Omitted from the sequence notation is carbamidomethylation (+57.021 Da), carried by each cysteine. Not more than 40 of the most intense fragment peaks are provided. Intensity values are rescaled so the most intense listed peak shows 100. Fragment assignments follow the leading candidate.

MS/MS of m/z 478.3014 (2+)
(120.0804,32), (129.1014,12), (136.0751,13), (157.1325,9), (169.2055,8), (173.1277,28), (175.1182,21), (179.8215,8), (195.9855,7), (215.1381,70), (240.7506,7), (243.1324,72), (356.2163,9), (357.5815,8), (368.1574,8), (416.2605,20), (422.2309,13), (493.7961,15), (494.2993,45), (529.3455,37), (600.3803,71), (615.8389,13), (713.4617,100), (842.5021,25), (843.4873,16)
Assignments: 713.46 y6, 243.13 b2, 600.38 y5, 215.14 a2, 529.35 y4, 842.50 y7, 175.12 y1, 416.26 y3, 356.22 b3
Ranked matches:
1. LELALLQR (0.99)
PTMs: none; Precursor error: +2.1 ppm; Share of listed intensity explained: 64%

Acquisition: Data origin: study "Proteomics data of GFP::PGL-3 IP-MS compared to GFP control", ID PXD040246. The material is from Caenorhabditis elegans. The peptides come from proteins digested with trypsin. Instrument = Orbitrap Exploris 480; fragmentation = HCD.